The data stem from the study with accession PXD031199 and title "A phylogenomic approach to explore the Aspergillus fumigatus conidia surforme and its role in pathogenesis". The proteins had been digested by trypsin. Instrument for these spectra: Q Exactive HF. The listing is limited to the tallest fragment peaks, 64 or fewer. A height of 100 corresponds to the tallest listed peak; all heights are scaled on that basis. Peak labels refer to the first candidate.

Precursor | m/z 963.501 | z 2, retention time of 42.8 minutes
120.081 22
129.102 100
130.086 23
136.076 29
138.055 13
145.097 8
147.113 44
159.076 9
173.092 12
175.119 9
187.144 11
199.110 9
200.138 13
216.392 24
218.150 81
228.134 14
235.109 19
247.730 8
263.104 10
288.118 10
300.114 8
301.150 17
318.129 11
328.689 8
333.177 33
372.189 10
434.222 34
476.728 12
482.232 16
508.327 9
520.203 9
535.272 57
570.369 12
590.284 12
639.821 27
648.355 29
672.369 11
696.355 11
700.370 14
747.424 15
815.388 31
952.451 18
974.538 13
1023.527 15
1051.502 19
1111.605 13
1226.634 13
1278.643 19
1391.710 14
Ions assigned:
y(1) +K: 147.113
y(2) +A: 218.150
y(3) +D: 333.177
y(4) +T: 434.222
y(5) +T: 535.272
y(6) +L: 648.355
y(7) +V: 747.424
y(9) +VQ: 974.538
y(10) +H: 1111.605
y(11) +D: 1226.634
b(3) +KGD: 301.150
b(4) +A: 372.189
b(7) +TNL: 700.370
b(8) +D: 815.388
b(9) +H: 952.451
b(9)^2+: 476.728
b(10) +V: 1051.502
b(11)^2+ +Q: 590.284
b(12) +V: 1278.643
b(12)^2+: 639.821
b(13) +L: 1391.710
b(13)^2+: 696.355
y(1)-H2O: 129.102
y(1)-NH3: 130.086
y(2)-H2O: 200.138
a(7): 672.369
a(10): 1023.527
internal AT-CO: 145.097
internal AT: 173.092
internal NL: 228.134
internal DAT: 288.118
internal TTD: 318.129
Assignment: KGDATNLDHVQVLTTDAK, 0.99
Formula: C81H136N24O30
Calculated monoisotopic mass: 1924.9854 Da
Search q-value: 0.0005
Observed mass: 1924.987 Da
Order not fixed by the main ion series: K1-D3, T5-L7